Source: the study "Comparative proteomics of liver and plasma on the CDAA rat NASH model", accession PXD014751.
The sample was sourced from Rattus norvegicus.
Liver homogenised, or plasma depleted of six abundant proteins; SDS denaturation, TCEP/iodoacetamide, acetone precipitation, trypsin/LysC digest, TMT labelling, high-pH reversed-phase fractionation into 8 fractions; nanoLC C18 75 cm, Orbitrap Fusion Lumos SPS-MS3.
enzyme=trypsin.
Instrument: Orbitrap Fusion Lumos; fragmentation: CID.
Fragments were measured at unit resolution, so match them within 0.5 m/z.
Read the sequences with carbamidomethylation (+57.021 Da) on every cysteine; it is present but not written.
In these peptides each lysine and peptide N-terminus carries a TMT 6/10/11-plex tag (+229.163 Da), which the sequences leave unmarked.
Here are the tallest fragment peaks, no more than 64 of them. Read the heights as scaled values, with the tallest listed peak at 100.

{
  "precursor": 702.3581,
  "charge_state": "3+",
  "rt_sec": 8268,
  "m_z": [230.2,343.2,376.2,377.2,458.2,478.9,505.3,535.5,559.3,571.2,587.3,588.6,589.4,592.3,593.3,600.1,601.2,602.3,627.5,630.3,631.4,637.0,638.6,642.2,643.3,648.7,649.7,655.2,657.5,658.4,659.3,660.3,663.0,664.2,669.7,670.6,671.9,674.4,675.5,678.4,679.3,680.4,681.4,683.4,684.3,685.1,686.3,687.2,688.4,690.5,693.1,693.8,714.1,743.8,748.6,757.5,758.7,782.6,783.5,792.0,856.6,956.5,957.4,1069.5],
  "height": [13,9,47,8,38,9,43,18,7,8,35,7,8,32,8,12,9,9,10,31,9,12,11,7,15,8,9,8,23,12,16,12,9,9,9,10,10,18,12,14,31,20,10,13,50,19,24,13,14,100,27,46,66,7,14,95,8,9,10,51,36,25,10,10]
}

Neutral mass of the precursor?
It is 2104.052 Da, since (m/z − 1.00728) × 3 gives that value.

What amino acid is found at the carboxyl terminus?
Lysine, symbol K.

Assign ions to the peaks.
757.5,b12(2+)
714.1,b11(2+)
792.0,b13-H2O(2+)
376.2,y1
505.3,y2
856.6,b14-H2O(2+)
592.3,y3
679.3,y4
956.5,b7
657.5,b10(2+)
535.5,b8(2+)
659.3,b4
748.6,b12-H2O(2+)
600.1,b9(2+)
957.4,b7+i
1069.5,b8
478.9,b7(2+)
593.3,y3+i
377.2,y1+i
642.2,b4-NH3

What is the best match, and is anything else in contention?
EGQDPAEIEDLSSEK
Probability: 0.99

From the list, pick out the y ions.
y1, y2, y3 and y4.

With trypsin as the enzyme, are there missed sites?
No, none.